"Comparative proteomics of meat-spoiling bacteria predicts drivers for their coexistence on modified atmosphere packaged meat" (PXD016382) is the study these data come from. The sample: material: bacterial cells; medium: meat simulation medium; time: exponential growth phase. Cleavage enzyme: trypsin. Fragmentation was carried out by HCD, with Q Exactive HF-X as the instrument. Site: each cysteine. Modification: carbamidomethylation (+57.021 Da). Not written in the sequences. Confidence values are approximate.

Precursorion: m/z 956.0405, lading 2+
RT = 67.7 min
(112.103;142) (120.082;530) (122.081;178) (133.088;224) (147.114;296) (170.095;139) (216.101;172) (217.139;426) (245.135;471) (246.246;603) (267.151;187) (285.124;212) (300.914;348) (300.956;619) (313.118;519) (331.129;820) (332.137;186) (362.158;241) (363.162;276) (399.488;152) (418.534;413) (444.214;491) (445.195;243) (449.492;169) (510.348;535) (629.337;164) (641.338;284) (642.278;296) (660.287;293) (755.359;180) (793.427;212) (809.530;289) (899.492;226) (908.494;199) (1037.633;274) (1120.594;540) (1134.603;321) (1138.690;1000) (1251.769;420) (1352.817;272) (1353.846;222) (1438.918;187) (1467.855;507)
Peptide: (+43.01)-ATDLDTLTDLSLVHLIK
Match confidence: more likely than not
Neutral mass: 1910.066 Da
Peaks accounted for: y1+ = 147.114 | b2+ = 216.101 | b3-H2O+ = 313.118 | b3+ = 331.129 | b4+ = 444.214 | TDLD internal = 445.195 | y4+ = 510.348 | b6-H2O+ = 642.278 | b6+ = 660.287 | b7-H2O+ = 755.359 | y7+ = 809.530 | y9+ = 1037.633 | y10+ = 1138.690 | y11+ = 1251.769 | y12+ = 1352.817 | y13+ = 1467.855